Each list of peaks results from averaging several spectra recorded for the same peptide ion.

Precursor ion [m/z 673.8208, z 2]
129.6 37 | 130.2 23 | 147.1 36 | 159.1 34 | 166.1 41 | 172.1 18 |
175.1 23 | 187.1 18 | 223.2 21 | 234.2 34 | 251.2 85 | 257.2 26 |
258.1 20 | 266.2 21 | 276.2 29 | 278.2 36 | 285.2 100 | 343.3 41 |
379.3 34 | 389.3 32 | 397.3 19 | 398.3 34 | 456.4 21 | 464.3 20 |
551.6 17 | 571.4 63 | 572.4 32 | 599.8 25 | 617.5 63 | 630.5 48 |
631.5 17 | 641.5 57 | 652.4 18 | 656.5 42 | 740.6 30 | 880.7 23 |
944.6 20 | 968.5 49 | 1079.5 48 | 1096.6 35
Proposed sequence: IHQGVC[Carbamidomethyl]STWMK
Confidence in the match: firm, 99%
Modifications: carbamidomethylation on C6 | Elemental formula: C58H91N17O16S2 | Theoretical neutral mass: 1345.6271 Da | Intensity explained: 34% | Bonds covered: 8 of 10
Fragment annotation:
- 251.2: b2
- 617.5: y10^2+
- 968.5: y8
- 147.1: y1
- 278.2: y2
- 1096.6: y9
- 379.3: b3
- 159.1: W immonium
- 130.2: y1-17
- 223.2: a2
- 456.4: y7^2+
- 464.3: y3
- 652.4: y5

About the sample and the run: Species of origin: Zea mays. The technique used to fragment the peptides was HCD. Expect fragment mass errors of up to 0.5 m/z.